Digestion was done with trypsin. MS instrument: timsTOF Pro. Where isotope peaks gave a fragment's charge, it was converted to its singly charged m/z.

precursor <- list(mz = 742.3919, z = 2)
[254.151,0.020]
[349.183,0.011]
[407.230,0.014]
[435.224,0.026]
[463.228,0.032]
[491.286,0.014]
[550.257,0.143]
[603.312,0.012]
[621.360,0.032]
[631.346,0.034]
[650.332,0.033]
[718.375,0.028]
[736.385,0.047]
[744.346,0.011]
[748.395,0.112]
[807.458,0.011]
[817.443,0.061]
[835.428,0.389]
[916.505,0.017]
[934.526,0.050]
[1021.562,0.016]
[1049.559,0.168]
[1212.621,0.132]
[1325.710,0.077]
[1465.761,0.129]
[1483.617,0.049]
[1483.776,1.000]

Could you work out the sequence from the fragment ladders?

With a charge of 2+, the precursor at m/z 742.3919 amounts to 1482.769 Da as a neutral molecule.

y ladder, starting at 19.018 for water plus a proton, read from the C-terminus:
y? 349.183: +330.165 = a gap (residues unknown)
y? 463.228: +114.045 = N
y? 550.257: +87.029 = S
y? 748.395: +198.138 = maybe V + V
y? 835.428: +87.033 = S
y? 1049.559: +214.131 = a gap that may be L/I + T (this step gives no order)
y? 1212.621: +163.062 = Y
y? 1325.710: +113.089 = L/I
Spacing between the final y ion and MH+: 158.07 = a gap that may be A + S, or G + T (this step gives no order)

Take a proton (1.007) as the start and read the b series from the N-terminus:
b? 435.224: +434.217 = a gap (residues unknown)
b? 736.385: +301.161 = a gap (residues unknown)
b? 934.526: +198.141 = maybe V + V
b? 1021.562: +87.036 = S

Result: [158.07]LY[214.131]S[198.141]SN[330.165], incomplete where a mass is shown. Leu and Ile weigh the same, so both are written L.

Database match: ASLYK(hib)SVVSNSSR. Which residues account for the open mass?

158.07 Da is AS, whose residues add up to 158.069.
214.131 Da is K(hib), whose residues add up to 214.132.
198.141 Da is VV, whose residues add up to 198.137.
330.165 Da is SSR, whose residues add up to 330.165.
The whole peptide comes to 1482.768 Da, against 1482.769 measured.

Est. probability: 90%
Interpreted peaks: parent (1483.78), y8 (835.43), y9 (1049.56), y5 (550.26), y10 (1212.62), y7 (748.40), y11 (1325.71), b7-18 (817.44), b8 (934.53), b6 (736.39), b5-18 (631.35), y4 (463.23), b6-18 (718.38), b4 (435.22), b3-18 (254.15), b9 (1021.56), internal LYK(hib) (491.29), a4 (407.23), b11-17(2+) (603.31), y3 (349.18)